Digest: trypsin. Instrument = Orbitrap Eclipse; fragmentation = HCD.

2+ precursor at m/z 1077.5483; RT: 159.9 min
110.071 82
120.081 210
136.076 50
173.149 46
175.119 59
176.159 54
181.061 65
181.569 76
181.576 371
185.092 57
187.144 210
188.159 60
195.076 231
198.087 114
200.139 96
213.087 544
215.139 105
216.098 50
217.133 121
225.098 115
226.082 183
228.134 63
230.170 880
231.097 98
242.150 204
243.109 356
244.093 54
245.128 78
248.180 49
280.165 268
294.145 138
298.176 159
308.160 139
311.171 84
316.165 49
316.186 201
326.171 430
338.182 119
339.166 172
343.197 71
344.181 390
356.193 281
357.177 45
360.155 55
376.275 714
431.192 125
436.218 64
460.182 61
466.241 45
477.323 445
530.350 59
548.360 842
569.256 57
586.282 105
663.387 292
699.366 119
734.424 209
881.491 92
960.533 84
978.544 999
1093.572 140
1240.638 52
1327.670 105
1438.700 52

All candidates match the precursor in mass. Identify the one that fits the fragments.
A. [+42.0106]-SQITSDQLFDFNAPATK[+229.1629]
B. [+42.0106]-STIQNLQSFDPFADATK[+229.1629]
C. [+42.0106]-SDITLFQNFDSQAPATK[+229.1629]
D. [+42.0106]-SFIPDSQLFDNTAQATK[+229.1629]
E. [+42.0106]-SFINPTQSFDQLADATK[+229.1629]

Best fit: B

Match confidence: 0.99
Assigned peaks:
* 376.275 = y1
* 477.323 = y2
* 548.360 = y3
* 663.387 = y4
* 734.424 = y5
* 881.491 = y6
* 978.544 = y7
* 1093.572 = y8
* 1240.638 = y9
* 1327.670 = y10
* 231.097 = b2
* 344.181 = b3
* 586.282 = b5
* 699.366 = b6
* 530.350 = y3-H2O
* 960.533 = y7-H2O
* 1438.700 = y11-NH3
* 213.087 = b2-H2O
* 326.171 = b3-H2O
* 569.256 = b5-NH3
* 316.186 = a3
* 187.144 = int. TI-CO
* 198.087 = int. QS-H2O
* 200.139 = int. NL-CO
* 215.139 = int. TI
* 216.098 = int. QS
* 217.133 = int. PF-CO
* 228.134 = int. NL
* 242.150 = int. IQ
* 243.109 = int. QN
* 245.128 = int. PF
* 316.165 = int. PFA
* 343.197 = int. TIQ
* 356.193 = int. IQN
* 360.155 = int. FDP
* 431.192 = int. DPFA
* 120.081 = F immonium
* 230.170 = tag ion